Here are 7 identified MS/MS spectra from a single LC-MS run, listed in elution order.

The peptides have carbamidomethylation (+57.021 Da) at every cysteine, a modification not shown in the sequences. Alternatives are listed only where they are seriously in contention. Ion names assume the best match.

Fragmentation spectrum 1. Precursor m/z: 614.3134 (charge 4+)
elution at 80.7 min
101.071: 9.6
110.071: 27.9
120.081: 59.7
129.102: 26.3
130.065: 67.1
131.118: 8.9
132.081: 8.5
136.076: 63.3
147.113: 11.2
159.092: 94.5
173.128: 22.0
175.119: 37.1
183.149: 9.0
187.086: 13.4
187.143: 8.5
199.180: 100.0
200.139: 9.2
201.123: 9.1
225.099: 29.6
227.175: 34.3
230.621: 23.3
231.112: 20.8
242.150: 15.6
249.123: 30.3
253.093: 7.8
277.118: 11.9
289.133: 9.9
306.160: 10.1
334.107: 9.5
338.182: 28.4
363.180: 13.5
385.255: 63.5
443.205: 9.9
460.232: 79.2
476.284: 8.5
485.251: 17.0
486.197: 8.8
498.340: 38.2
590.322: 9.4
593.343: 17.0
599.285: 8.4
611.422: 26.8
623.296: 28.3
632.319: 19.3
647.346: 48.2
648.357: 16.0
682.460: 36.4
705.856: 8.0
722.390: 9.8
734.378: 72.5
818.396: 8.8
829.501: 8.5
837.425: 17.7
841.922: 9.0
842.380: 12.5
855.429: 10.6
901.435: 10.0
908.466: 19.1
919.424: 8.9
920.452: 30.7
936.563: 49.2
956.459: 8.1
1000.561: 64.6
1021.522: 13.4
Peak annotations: 175.119 -> y1 | 306.160 -> y2 | 363.180 -> y3 | 460.232 -> y4 | 230.621 -> y4++ | 623.296 -> y5 | 837.425 -> y7 | 908.466 -> y8 | 705.856 -> y12++ | 855.429 -> y15++ | 277.118 -> b2 | 289.133 -> y2-NH3 | 443.205 -> y4-NH3 | 249.123 -> a2 | 101.071 -> immonium Q | 110.071 -> immonium H | 120.081 -> immonium F | 136.076 -> immonium Y
Matches:
* EFLQNLDALHDHLATIYPGMR (99%)
Theoretical neutral mass: 2453.2162 Da
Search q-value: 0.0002
Measured neutral mass: 2453.224 Da
Residues whose order the peaks leave open: E1-F2, L3-L6, D7-L9, H10-L13, T15-I16
Probable co-eluting peptide: LIGNM[Oxidation]ALLPIR, 2+, precursor 613.87. Ions: 227.175 -> b2 | 385.255 -> y3 | 498.340 -> y4 | 611.422 -> y5 | 682.460 -> y6 | 829.501 -> y7 | 1000.561 -> y9

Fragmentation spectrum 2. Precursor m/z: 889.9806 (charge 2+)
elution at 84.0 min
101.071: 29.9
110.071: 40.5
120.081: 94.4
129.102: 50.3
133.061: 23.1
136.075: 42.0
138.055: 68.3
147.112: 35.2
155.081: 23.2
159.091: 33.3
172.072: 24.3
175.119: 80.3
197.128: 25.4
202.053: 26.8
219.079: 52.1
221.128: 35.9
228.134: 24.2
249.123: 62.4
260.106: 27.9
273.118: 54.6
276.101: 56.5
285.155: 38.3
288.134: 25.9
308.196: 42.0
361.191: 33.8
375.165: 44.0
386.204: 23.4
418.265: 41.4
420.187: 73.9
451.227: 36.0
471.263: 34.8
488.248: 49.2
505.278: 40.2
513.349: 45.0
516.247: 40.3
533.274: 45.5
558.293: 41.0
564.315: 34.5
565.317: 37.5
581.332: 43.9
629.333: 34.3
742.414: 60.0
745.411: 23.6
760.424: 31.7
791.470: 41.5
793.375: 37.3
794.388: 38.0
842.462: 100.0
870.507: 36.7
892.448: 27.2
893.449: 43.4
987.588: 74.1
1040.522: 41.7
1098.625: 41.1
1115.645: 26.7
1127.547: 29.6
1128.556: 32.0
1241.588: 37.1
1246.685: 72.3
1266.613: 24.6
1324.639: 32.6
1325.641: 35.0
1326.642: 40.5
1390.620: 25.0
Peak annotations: 147.112 -> y1 | 418.265 -> y4 | 581.332 -> y5 | 791.470 -> y7 | 987.588 -> y9 | 1115.645 -> y10 | 1246.685 -> y11 | 249.123 -> b2 | 420.187 -> b4 | 533.274 -> b5 | 129.102 -> y1-H2O | 870.507 -> y8-H2O | 1098.625 -> y10-NH3 | 288.134 -> b3-H2O | 516.247 -> b5-NH3 | 221.128 -> a2 | 505.278 -> a5 | 273.118 -> int TGN | 285.155 -> int GNI | 308.196 -> int PPL | 386.204 -> int TGNI | 471.263 -> int PPLY | 558.293 -> int PPLYS | 629.333 -> int PPLYSA | 101.071 -> immonium Q | 120.081 -> immonium F | 136.075 -> immonium Y
Matches:
* FTGNIMQVPPLYSALK (98%)
Theoretical neutral mass: 1777.9437 Da
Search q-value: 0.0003
Measured neutral mass: 1777.947 Da
Residues whose order the peaks leave open: F1-T2, G3-N4, V8-P9, P10-L11, S13-L15

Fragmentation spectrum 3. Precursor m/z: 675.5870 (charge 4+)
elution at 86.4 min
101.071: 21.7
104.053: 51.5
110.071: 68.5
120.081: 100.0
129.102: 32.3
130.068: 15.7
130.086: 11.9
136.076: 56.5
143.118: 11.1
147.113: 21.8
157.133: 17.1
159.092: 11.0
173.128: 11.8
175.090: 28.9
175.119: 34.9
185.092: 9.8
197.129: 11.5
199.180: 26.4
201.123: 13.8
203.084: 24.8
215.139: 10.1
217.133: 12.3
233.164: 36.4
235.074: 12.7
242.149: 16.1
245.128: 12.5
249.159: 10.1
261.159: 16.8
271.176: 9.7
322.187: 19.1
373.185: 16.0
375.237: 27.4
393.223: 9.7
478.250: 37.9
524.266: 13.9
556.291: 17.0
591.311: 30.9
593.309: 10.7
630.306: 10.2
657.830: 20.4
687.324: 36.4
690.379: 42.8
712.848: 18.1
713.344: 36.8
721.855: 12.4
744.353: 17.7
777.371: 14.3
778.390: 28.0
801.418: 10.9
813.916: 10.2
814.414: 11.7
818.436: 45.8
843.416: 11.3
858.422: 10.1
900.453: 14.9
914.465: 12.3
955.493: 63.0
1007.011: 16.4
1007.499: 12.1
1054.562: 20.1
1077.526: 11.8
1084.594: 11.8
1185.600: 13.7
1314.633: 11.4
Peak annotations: 175.119 -> y1 | 375.237 -> y3 | 591.311 -> y5 | 690.379 -> y6 | 818.436 -> y7 | 955.493 -> y8 | 478.250 -> y8++ | 1054.562 -> y9 | 1185.600 -> y10 | 593.309 -> y10++ | 1314.633 -> y11 | 657.830 -> y11++ | 721.855 -> y12++ | 778.390 -> y13++ | 813.916 -> y14++ | 1007.011 -> y18++ | 203.084 -> b2 | 524.266 -> b5 | 687.324 -> b6 | 245.128 -> y2-NH3 | 801.418 -> y7-NH3 | 712.848 -> y12-H2O++ | 713.344 -> y12-NH3++ | 175.090 -> a2 | 173.128 -> int VT-CO | 185.092 -> int PS | 201.123 -> int VT | 242.149 -> int LQ | 322.187 -> int ALH | 393.223 -> int AALH | 101.071 -> immonium Q | 104.053 -> immonium M | 110.071 -> immonium H | 136.076 -> immonium Y | 814.414 -> y14++ isotope
Matches:
* MAALHYPSTTALQEMVHQVTDLSR (99%)
Theoretical neutral mass: 2698.3207 Da
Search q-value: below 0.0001
Measured neutral mass: 2698.319 Da
Residues whose order the peaks leave open: M1-A2, A3-H5, P7-T10, T20-D21, L22-S23

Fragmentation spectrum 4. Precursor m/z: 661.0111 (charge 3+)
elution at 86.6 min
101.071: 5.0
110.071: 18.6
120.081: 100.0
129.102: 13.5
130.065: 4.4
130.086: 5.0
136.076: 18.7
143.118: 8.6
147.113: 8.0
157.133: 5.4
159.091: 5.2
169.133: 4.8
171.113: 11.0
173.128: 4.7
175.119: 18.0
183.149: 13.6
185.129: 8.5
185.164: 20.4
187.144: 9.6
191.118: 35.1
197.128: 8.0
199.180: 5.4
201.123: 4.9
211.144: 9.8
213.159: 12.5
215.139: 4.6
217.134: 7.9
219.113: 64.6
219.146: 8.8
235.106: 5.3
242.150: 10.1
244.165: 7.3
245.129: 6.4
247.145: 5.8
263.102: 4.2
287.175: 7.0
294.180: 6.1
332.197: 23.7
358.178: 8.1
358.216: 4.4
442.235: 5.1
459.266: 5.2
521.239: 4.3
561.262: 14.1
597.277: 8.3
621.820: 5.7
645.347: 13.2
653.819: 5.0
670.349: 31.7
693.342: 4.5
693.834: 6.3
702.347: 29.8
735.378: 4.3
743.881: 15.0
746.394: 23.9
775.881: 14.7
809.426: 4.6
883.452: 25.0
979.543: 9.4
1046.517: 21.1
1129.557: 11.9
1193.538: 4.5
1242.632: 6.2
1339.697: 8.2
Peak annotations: 175.119 -> y1 | 459.266 -> y4 | 645.347 -> y5 | 746.394 -> y6 | 883.452 -> y7 | 442.235 -> y7++ | 1046.517 -> y8 | 1193.538 -> y9 | 597.277 -> y9++ | 653.819 -> y10++ | 702.347 -> y11++ | 775.881 -> y12++ | 219.113 -> b2 | 332.197 -> b3 | 1129.557 -> y9-CH4SO | 1242.632 -> y10-CH4SO | 621.820 -> y10-CH4SO++ | 1339.697 -> y11-CH4SO | 670.349 -> y11-CH4SO++ | 693.342 -> y11-H2O++ | 693.834 -> y11-NH3++ | 743.881 -> y12-CH4SO++ | 191.118 -> a2 | 143.118 -> int GI-CO | 157.133 -> int AL-CO | 171.113 -> int GI | 183.149 -> int PL-CO | 185.129 -> int AL | 185.164 -> int LV-CO | 211.144 -> int PL | 213.159 -> int LV | 217.134 -> int FP-CO | 245.129 -> int FP | 247.145 -> int VF | 358.178 -> int PLM[Oxidation] | 521.239 -> int PLM[Oxidation]Y | 110.071 -> immonium H | 120.081 -> immonium F | 136.076 -> immonium Y | 159.091 -> immonium W
Matches:
* FALVFPLM[Oxidation]YHTWNGIR (99%)
Theoretical neutral mass: 1980.0080 Da
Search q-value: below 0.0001
Measured neutral mass: 1980.011 Da
Residues whose order the peaks leave open: F1-A2, N13-I15

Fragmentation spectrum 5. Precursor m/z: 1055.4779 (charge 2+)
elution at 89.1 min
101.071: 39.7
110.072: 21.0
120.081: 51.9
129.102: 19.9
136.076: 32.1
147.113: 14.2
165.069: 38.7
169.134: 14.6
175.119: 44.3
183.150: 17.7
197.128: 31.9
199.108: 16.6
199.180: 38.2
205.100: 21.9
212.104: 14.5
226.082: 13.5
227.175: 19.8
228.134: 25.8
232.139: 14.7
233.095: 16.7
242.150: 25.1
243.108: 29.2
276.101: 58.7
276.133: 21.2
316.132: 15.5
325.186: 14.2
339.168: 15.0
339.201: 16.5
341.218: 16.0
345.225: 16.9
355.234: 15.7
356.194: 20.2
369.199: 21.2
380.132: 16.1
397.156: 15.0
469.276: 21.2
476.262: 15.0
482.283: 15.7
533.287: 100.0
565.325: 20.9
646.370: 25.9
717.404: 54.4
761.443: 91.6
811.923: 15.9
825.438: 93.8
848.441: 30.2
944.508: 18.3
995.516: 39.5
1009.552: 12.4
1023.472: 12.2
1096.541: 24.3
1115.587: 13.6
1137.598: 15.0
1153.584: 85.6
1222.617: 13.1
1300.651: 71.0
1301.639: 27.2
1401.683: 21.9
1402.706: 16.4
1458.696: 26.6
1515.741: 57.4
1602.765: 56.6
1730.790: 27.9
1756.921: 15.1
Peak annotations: 175.119 -> y1 | 345.225 -> y3 | 476.262 -> y4 | 533.287 -> y5 | 646.370 -> y6 | 717.404 -> y7 | 848.441 -> y8 | 995.516 -> y9 | 1153.584 -> y11 | 1300.651 -> y12 | 1401.683 -> y13 | 1515.741 -> y15 | 1602.765 -> y16 | 233.095 -> b2 | 380.132 -> b3 | 316.132 -> b3-CH4SO | 205.100 -> a2 | 242.150 -> int AIG | 276.101 -> int M[Oxidation]Q | 101.071 -> immonium Q | 120.081 -> immonium F
Matches:
* TMM[Oxidation]QSGGTFGTFMAIGMGIR (85%)
Theoretical neutral mass: 2108.9516 Da
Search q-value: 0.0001
Measured neutral mass: 2108.941 Da
Residues whose order the peaks leave open: T1-M2, G10-T11, G18-I19

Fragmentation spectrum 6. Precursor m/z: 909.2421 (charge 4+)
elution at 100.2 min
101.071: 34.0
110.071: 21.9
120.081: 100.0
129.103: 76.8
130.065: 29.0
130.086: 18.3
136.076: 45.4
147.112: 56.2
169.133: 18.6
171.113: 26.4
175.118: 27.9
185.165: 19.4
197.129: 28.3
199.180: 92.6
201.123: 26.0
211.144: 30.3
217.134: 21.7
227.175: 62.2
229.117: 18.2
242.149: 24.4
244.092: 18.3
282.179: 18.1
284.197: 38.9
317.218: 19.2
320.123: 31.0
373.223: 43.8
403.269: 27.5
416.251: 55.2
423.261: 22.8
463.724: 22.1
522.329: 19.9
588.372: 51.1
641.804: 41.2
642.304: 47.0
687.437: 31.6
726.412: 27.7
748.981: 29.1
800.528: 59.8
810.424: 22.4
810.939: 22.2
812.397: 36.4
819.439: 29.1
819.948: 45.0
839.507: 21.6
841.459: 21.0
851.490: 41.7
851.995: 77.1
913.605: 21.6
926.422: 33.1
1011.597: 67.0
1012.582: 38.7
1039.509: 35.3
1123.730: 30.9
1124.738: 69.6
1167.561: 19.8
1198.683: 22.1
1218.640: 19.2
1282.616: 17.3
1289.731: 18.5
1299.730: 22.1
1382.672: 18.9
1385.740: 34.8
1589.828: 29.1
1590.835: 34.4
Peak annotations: 147.112 -> y1 | 317.218 -> y3 | 588.372 -> y6 | 687.437 -> y7 | 800.528 -> y8 | 913.605 -> y9 | 812.397 -> b7 | 926.422 -> b8 | 463.724 -> b8++ | 1039.509 -> b9 | 1167.561 -> b10 | 1282.616 -> b11 | 641.804 -> b11++ | 129.103 -> y1-H2O | 130.086 -> y1-NH3 | 1589.828 -> b14-H2O | 1590.835 -> b14-NH3 | 242.149 -> int LAG | 101.071 -> immonium Q | 110.071 -> immonium H | 642.304 -> b11++ isotope
Matches:
* VM[Oxidation]DTHLVNIQDVILQENLEKEDQILVSLAGLK (90%)
Theoretical neutral mass: 3632.9335 Da
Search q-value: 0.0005
Measured neutral mass: 3632.939 Da
Residues whose order the peaks leave open: V1-V7, V12-Q23, S27-A29, G30-L31
Probable co-eluting peptide: IIGFSTSVTALGFVLYK, 2+, precursor 908.52. Ions: 227.175 -> b2 | 284.197 -> b3 | 423.261 -> y3 | 522.329 -> y4 | 726.412 -> y6

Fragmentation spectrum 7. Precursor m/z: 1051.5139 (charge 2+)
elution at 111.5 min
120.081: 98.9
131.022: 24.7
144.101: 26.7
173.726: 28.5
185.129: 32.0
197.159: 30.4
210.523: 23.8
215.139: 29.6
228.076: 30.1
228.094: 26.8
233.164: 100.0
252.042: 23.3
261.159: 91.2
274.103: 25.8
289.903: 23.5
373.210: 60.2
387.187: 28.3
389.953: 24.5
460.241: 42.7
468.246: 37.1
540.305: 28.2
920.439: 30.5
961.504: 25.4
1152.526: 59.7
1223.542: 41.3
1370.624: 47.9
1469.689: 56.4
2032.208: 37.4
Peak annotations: 373.210 -> y3 | 460.241 -> y4 | 920.439 -> y8 | 1152.526 -> y10 | 1223.542 -> y11 | 1370.624 -> y12 | 1469.689 -> y13 | 261.159 -> b2 | 233.164 -> a2 | 185.129 -> int LA | 274.103 -> int ASD | 387.187 -> int LASD | 120.081 -> immonium F
Matches:
* FLASDVVFATMSLMESPEK (90%)
Theoretical neutral mass: 2101.0112 Da
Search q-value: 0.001
Measured neutral mass: 2101.013 Da
Residues whose order the peaks leave open: F1-L2, A3-V6, T10-M11, S12-E15, P17-K19

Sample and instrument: Biological source: Homo sapiens. Experimental condition: strain: VCaP; material: prostate cancer cell line. Protease used: trypsin. Instrument used: Q Exactive Plus. Fragmentation used: HCD.